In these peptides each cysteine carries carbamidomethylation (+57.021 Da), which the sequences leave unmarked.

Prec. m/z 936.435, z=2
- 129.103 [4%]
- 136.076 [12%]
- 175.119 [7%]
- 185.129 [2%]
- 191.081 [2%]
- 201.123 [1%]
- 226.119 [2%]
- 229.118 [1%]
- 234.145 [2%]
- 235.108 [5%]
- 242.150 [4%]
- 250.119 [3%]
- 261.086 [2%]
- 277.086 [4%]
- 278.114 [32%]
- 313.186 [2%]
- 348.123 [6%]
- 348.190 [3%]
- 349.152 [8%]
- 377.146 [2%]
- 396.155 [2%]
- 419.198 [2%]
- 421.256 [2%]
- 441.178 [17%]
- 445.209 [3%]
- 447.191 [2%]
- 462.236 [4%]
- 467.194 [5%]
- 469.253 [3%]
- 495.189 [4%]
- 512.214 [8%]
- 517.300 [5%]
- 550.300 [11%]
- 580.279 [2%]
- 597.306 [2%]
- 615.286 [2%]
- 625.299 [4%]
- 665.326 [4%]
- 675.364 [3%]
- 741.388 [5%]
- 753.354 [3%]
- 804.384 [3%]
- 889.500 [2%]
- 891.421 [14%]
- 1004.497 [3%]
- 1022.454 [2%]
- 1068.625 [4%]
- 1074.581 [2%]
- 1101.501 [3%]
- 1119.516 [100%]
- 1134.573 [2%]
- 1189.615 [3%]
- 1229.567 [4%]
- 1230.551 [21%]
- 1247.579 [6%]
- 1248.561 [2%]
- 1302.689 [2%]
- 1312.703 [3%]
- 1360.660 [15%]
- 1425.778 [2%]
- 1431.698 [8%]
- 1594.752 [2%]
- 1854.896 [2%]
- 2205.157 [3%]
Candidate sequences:
1) YNYALQPMPEDEFVR (firm)
Mods: none; Theoretical neutral mass: 1870.8560 Da; Share of listed intensity explained: 79%; Cleavages seen: 11 of 14; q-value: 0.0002
Matched peaks:
- 129.103 [4%] [?]
- 136.076 [12%] [immonium Y]
- 175.119 [7%] [y1]
- 185.129 [2%] [int AL]
- 191.081 [2%] [?]
- 201.123 [1%] [?]
- 226.119 [2%] [int QP]
- 229.118 [1%] [?]
- 234.145 [2%] [?]
- 235.108 [5%] [int YA]
- 242.150 [4%] [int LQ]
- 250.119 [3%] [a2]
- 261.086 [2%] [b2-NH3]
- 277.086 [4%] [?]
- 278.114 [32%] [b2]
- 313.186 [2%] [int ALQ]
- 348.123 [6%] [?]
- 348.190 [3%] [int YAL]
- 349.152 [8%] [int NYA]
- 377.146 [2%] [?]
- 396.155 [2%] [?]
- 419.198 [2%] [?]
- 421.256 [2%] [y3]
- 441.178 [17%] [b3]
- 445.209 [3%] [?]
- 447.191 [2%] [?]
- 462.236 [4%] [int NYAL]
- 467.194 [5%] [?]
- 469.253 [3%] [?]
- 495.189 [4%] [b4-NH3]
- 512.214 [8%] [b4]
- 517.300 [5%] [?]
- 550.300 [11%] [y4]
- 580.279 [2%] [?]
- 597.306 [2%] [a5]
- 615.286 [2%] [y10-H2O++]
- 625.299 [4%] [b5]
- 665.326 [4%] [y5]
- 675.364 [3%] [?]
- 741.388 [5%] [?]
- 753.354 [3%] [b6]
- 804.384 [3%] [?]
- 889.500 [2%] [?]
- 891.421 [14%] [y7]
- 1004.497 [3%] [?]
- 1022.454 [2%] [y8]
- 1068.625 [4%] [?]
- 1074.581 [2%] [?]
- 1101.501 [3%] [y9-H2O]
- 1119.516 [100%] [y9]
- 1134.573 [2%] [?]
- 1189.615 [3%] [?]
- 1229.567 [4%] [y10-H2O]
- 1230.551 [21%] [y10-NH3]
- 1247.579 [6%] [y10]
- 1248.561 [2%] [?]
- 1302.689 [2%] [?]
- 1312.703 [3%] [?]
- 1360.660 [15%] [y11]
- 1425.778 [2%] [?]
- 1431.698 [8%] [y12]
- 1594.752 [2%] [y13]
- 1854.896 [2%] [?]
- 2205.157 [3%] [?]

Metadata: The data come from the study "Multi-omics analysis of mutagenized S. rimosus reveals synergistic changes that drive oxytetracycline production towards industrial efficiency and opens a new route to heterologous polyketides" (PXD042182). Sample from Streptomyces rimosus subsp. rimosus. The sample: material: cells. Cleavage enzyme: trypsin. Measurements were performed with Q Exactive HF as the instrument. Note that fragments of known charge are reported as if singly charged.